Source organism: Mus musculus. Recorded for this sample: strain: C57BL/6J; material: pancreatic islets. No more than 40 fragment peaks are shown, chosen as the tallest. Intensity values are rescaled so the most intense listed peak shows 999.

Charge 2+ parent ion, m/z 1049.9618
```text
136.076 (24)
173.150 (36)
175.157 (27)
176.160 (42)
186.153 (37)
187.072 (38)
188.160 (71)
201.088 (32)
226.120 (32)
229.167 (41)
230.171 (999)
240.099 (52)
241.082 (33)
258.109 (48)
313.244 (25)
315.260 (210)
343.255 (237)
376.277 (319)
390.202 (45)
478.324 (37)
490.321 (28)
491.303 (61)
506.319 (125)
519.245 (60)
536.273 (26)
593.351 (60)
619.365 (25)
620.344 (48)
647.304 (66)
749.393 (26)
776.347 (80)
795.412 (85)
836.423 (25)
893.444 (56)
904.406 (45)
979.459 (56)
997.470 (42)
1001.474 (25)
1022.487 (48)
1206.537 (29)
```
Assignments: 376.277 y1 +K(+229.16) | 491.303 y2 +D | 620.344 y3 +E | 749.393 y4 +E | 836.423 y5 +S | 893.444 y6 +G | 1022.487 y7 +E | 343.255 b1 +(+229.16)-I | 506.319 b2 +Y | 593.351 b3 +S | 795.412 b5 +SD | 1206.537 y9-H3PO4 | 979.459 b7-H3PO4 | 315.260 a1 | 478.324 a2 | 187.072 internal EG | 136.076 imm. Y | 230.171 cleaved tag
Candidates, best first: {"(+229.16)-IYSSDS(+79.97)DEGSEEDK(+229.16)": 0.95}
Modified residues: a TMT 6/10/11-plex tag on the N-terminus, phosphorylation on S6 and a TMT 6/10/11-plex tag on K14
Molecular formula: C78[13C]8H134N17[15N]2O39P
Calculated mass: 2097.9033 Da
Cleavages seen: 11 of 13
Protein: RNA polymerase-associated protein LEO1 (Leo1, Q5XJE5)
Residues: 606-619